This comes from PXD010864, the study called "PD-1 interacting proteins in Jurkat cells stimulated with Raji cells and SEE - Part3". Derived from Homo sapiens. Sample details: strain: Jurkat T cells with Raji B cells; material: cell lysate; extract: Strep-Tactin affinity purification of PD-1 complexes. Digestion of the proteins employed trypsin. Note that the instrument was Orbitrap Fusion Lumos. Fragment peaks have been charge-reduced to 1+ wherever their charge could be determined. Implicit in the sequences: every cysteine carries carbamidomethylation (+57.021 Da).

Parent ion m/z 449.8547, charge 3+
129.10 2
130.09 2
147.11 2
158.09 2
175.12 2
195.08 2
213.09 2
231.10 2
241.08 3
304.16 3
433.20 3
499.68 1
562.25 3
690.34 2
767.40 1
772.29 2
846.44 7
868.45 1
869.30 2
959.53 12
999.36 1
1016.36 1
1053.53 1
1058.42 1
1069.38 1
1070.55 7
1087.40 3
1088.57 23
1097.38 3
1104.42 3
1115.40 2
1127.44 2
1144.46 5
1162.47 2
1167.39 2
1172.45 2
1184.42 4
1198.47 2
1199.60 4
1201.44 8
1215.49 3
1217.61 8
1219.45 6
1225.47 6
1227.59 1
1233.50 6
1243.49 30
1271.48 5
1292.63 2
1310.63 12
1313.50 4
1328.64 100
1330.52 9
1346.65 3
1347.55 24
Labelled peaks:
mz,ion
129.10,y1-H2O
130.09,y1-NH3
147.11,y1
158.09,a2
499.68,b8-NH3(2+)
772.29,b6
869.30,b7-H2O
1069.38,b9-NH3
1144.46,y9-H2O
1162.47,y9
1184.42,b10-NH3
1201.44,b10
1215.49,y10-H2O
1233.50,y10
1347.55,parent
Assignment: NAEQYKDQADK, carrying a calcium ion in place of two protons (+37.947 Da) at an undetermined site [weak]
Measured neutral mass: 1346.542 Da